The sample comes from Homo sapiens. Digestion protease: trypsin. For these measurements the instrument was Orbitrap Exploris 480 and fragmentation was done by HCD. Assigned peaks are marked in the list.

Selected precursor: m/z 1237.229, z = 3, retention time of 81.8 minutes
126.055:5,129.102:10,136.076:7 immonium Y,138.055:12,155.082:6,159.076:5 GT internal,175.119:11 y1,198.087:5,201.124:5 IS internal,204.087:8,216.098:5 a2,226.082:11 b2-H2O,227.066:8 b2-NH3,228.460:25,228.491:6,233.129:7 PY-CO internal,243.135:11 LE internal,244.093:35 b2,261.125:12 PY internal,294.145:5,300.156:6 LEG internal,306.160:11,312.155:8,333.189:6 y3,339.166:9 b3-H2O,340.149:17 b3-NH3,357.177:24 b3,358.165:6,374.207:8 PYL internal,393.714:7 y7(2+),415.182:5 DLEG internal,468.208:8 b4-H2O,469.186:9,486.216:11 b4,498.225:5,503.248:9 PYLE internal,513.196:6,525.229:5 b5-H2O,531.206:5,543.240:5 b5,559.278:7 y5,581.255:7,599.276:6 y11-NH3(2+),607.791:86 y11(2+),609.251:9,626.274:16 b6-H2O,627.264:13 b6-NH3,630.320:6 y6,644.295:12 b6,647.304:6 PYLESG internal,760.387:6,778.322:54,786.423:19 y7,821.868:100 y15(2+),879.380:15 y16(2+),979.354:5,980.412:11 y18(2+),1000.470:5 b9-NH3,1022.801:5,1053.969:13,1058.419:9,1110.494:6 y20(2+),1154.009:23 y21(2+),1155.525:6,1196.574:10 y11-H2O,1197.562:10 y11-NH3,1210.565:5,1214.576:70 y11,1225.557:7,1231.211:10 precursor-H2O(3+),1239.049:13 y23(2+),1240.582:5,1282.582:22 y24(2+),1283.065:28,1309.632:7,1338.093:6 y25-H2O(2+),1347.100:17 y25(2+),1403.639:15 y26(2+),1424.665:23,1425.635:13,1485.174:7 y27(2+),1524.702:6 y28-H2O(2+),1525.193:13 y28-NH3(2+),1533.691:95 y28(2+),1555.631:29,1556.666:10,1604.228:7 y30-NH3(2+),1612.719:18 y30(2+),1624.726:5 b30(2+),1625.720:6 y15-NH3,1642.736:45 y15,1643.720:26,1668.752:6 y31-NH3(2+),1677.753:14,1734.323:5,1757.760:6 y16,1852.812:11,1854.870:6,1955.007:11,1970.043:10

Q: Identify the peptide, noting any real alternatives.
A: {"QDLEGTPYLESGISLFSDDPESDPSEDRAPESAR": "very high, 99%"}

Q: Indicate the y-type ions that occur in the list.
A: y1, y3, y5, y6, y7, y11, y15, y16, y18, y20, y21, y23, y24, y25, y26, y27, y28 and y30.

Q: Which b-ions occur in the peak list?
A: b2, b3, b4, b5, b6 and b30.

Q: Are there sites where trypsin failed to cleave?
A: missed=1; after R28.